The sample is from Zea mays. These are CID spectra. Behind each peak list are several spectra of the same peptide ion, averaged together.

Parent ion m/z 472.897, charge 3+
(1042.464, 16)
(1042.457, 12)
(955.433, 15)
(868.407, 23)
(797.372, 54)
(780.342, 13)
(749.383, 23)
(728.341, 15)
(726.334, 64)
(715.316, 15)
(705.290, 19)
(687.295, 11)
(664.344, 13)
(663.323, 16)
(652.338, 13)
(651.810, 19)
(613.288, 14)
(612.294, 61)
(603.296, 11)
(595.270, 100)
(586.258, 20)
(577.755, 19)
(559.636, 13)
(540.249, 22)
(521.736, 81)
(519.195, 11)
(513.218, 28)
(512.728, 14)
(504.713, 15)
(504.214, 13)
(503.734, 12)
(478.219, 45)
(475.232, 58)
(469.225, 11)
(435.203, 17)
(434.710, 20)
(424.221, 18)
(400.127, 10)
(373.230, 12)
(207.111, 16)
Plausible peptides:
1. GGLFSSAANHHYR, probability 0.99
Formula: C62H89N21O18
Calculated mass: 1415.6694 Da
Share of listed intensity explained: 69%
Order not fixed by the main ion series: Y12-R13
Annotated peaks:
  434.710 y7++
  469.225 y8-H2O++
  475.232 y3
  478.219 y8++
  512.728 y9-H2O++
  513.218 y9-NH3++
  521.736 y9++
  540.249 b11++
  586.258 y10-H2O++
  595.270 y10++
  612.294 y4
  613.288 y4 M+1
  651.810 y11++
  726.334 y5
  780.342 y6-NH3
  797.372 y6
  868.407 y7
  955.433 y8
  1042.464 y9